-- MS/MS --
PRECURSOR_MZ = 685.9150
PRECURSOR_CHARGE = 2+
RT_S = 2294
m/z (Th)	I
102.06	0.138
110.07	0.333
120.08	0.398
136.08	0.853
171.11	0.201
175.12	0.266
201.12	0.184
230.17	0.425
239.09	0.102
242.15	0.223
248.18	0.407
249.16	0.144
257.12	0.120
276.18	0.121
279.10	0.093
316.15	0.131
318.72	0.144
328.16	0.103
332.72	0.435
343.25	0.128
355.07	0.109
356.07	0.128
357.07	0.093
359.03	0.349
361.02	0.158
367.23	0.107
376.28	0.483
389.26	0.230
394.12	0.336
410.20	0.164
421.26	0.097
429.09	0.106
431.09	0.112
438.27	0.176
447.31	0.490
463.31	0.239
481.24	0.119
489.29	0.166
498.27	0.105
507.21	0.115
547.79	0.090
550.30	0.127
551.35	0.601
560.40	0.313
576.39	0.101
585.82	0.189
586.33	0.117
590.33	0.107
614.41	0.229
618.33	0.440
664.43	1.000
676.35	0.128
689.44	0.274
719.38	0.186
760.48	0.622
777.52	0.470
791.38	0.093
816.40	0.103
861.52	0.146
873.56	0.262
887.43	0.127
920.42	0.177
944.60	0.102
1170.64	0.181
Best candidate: VAAANALAELAK(+229.16)
Probability correct: 99%
Also possible: nothing close
Mods: a TMT 6/10/11-plex tag on K12; Elemental formula: C58[13C]4H108N15[15N]O18; Precursor error: +1.6 ppm; Intensity explained: 28%; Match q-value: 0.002; Order taken from the database: V1-A2, A4-N5
Ions assigned: immonium E 102.06; b2 171.11; tag ion 230.17; b3 242.15; int(AAN) 257.12; int(AAAN) 328.16; y1 376.28; b5-NH3 410.20; y2 447.31; b6-NH3 481.24; b6 498.27; y3 560.40; y4 689.44; y5 760.48; y6 873.56; y7 944.60

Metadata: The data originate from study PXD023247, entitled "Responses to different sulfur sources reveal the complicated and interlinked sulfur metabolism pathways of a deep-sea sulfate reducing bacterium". The sample derives from Oceanidesulfovibrio marinus. Cells lysed by sonication in 8 M urea; reduced, alkylated, trypsin digested; TMT labelled, pooled; high-pH reverse-phase fractionation; nanoLC-MS/MS on Q Exactive Plus, NSI positive mode, data-dependent acquisition. Sample details: run type: fraction series; strain: CS1; material: cells. Protein cleavage by trypsin. Measured on Q Exactive Plus (HCD).